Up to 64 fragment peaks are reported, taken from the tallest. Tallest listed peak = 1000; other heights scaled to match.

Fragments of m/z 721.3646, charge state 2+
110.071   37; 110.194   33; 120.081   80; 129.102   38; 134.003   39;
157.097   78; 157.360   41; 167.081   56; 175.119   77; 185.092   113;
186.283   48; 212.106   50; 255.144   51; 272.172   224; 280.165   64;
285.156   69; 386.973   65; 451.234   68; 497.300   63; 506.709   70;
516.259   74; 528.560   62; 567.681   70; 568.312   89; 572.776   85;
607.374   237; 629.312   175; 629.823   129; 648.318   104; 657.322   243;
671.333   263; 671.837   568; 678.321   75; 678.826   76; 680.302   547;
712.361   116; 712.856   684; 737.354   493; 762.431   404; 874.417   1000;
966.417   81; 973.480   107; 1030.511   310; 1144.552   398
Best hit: PSLNGVHNTSYPR (near certain, 99%)
Modifications: none; Monoisotopic mass: 1440.7110 Da; Mass error: +2.5 ppm; Intensity explained: 55%; Bond coverage: 8 of 12; Protein: NAD-capped RNA hydrolase NUDT12 (NUDT12, Q9BQG2); Organism: Homo sapiens
Peak annotations:
110.071   37 "imm(H)"; 110.194   33 "?"; 120.081   80 "?"; 129.102   38 "?"; 134.003   39 "?";
157.097   78 "a2+"; 157.360   41 "?"; 167.081   56 "b2-H2O+"; 175.119   77 "y1+"; 185.092   113 "b2+";
186.283   48 "?"; 212.106   50 "?"; 255.144   51 "y2-NH3+"; 272.172   224 "y2+"; 280.165   64 "b3-H2O+";
285.156   69 "internal LNG"; 386.973   65 "?"; 451.234   68 "b5-H2O+"; 497.300   63 "?"; 506.709   70 "?";
516.259   74 "?"; 528.560   62 "?"; 567.681   70 "?"; 568.312   89 "b6+"; 572.776   85 "y10++";
607.374   237 "?"; 629.312   175 "y11++"; 629.823   129 "?"; 648.318   104 "?"; 657.322   243 "?";
671.333   263 "?"; 671.837   568 "?"; 678.321   75 "?"; 678.826   76 "?"; 680.302   547 "?";
712.361   116 "parent-H2O++"; 712.856   684 "parent-NH3++"; 737.354   493 "y6+"; 762.431   404 "?"; 874.417   1000 "y7+";
966.417   81 "?"; 973.480   107 "y8+"; 1030.511   310 "y9+"; 1144.552   398 "y10+"

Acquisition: In terms of species, the sample is from Homo sapiens. Fragmentation technique: HCD.